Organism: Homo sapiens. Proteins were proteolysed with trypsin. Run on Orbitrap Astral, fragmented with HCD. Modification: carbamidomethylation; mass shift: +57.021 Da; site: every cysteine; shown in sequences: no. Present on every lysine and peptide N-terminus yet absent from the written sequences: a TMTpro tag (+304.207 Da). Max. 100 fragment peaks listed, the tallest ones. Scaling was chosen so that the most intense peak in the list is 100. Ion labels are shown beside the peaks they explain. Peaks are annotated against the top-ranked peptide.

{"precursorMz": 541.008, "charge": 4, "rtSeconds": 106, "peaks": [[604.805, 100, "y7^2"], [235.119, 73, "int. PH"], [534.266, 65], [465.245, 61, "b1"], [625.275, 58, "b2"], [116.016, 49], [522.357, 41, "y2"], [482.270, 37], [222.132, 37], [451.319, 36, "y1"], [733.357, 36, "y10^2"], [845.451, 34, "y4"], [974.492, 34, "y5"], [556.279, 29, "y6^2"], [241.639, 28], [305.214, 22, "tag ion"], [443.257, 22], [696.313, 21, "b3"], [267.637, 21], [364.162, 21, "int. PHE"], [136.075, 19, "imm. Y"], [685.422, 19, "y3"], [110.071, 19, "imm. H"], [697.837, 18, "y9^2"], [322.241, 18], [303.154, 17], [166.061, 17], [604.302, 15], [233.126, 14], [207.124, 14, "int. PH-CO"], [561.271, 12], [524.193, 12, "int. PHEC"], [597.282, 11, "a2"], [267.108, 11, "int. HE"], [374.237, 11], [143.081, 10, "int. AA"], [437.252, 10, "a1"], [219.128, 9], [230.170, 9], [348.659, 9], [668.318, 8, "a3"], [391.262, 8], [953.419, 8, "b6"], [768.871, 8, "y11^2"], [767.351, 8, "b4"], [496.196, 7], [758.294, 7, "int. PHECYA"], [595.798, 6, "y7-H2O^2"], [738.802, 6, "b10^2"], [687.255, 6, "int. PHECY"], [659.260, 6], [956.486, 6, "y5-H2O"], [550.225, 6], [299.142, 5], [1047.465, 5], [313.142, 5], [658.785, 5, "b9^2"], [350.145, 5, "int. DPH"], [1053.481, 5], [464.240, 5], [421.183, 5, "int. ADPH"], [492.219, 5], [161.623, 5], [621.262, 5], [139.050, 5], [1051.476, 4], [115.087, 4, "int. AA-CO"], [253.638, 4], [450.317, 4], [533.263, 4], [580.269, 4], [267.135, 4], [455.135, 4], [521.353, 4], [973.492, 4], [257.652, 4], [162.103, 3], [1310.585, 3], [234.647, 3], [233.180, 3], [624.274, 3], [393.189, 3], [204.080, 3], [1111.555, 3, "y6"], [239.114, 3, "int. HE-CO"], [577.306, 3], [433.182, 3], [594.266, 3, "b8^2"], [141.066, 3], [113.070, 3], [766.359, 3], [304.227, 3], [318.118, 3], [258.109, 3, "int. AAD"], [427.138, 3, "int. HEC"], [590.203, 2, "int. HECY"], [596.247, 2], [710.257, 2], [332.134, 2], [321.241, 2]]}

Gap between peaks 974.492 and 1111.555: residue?
A gap of 137.063 fits histidine (H), residue mass 137.059.

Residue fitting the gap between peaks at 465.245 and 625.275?
Measured gap 160.030 versus residue mass 160.031: a match to cysteine (C) with carbamidomethylation.

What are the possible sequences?
CCAAADPHECYAK
Probability correct: 0.99
Runners-up: nothing close

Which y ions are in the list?
y1, y2, y3, y4, y5, y6, y7, y9, y10 and y11.

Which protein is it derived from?
Albumin (ALB, P02768), residues 384 to 396.

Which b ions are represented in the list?
b1, b2, b3, b4, b6, b8, b9 and b10.

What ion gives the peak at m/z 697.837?
The signal at m/z 697.837 is annotated y9^2: the last 9 residues (ADPHECYAK), charge 2+.